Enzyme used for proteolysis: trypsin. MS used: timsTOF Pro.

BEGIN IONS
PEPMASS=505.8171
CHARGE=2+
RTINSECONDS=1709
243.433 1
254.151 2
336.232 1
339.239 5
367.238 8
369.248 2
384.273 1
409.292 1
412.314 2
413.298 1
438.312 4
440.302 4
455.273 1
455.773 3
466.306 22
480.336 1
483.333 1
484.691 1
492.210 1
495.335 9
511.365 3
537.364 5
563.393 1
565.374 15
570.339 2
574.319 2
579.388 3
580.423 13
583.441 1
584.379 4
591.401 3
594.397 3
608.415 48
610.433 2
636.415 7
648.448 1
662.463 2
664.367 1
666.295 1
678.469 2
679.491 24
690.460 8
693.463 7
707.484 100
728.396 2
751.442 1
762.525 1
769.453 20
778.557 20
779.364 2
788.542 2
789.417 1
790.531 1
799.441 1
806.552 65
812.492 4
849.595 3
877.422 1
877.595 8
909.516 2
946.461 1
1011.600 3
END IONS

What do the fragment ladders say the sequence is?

Precursor at m/z 505.8171 and 2+, hence neutral mass 1009.620 Da.

b series | from N-terminus | start H+ (1.007):
b? 339.239: +338.232 = a stretch of undetermined residues
b? 438.312: +99.073 = V
b? 495.335: +57.023 = G
b? 608.415: +113.080 = L/I
b? 707.484: +99.069 = V
b? 806.552: +99.068 = V
b? 877.595: +71.043 = A
Beyond the last b ion, up to the whole peptide (MH+, less water): 115.02 = D

That gives [338.232 Da]VGLVVAD; these steps do not settle the rest. Mass does not tell L from I, so L stands for either.

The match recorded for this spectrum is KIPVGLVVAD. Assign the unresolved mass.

The gap of 338.232 is KIP, calculated 338.232.
Total: 1009.617 Da calculated, 1009.620 Da from the precursor.

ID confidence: almost certain
Peak identities: 769.453 = y8, 339.239 = b3, 438.312 = b4, 495.335 = b5, 608.415 = b6, 707.484 = b7, 806.552 = b8, 877.595 = b9, 751.442 = y8-H2O, 591.401 = b6-NH3, 690.460 = b7-NH3, 788.542 = b8-H2O, 580.423 = a6, 679.491 = a7, 778.557 = a8, 849.595 = a9, 254.151 = internal-PVG, 367.238 = internal-IPVG, 466.306 = internal-PVGLV, 565.374 = internal-PVGLVV